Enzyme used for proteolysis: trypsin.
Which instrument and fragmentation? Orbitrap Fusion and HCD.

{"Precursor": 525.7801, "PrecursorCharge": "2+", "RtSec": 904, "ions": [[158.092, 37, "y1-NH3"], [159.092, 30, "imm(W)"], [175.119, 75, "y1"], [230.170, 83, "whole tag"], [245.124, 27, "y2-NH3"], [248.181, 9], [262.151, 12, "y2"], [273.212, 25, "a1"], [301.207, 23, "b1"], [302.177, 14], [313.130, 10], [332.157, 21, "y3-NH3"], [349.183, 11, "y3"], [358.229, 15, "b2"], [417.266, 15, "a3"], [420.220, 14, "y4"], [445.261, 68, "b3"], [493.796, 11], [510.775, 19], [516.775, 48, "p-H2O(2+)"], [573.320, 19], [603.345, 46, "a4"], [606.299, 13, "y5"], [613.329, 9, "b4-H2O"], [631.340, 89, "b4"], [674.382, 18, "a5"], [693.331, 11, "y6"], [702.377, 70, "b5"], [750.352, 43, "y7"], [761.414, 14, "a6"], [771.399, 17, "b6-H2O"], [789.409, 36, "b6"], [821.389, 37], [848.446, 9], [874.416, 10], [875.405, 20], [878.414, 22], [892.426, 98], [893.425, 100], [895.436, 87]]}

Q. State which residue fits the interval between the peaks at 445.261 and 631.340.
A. A gap of 186.079 fits tryptophan (W), residue mass 186.079.

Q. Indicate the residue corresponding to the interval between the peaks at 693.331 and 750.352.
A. Difference 57.021, in line with glycine (G) (residue mass 57.021).

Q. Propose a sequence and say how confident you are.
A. {"[+229.1629]-AGSWASSR": "99%"}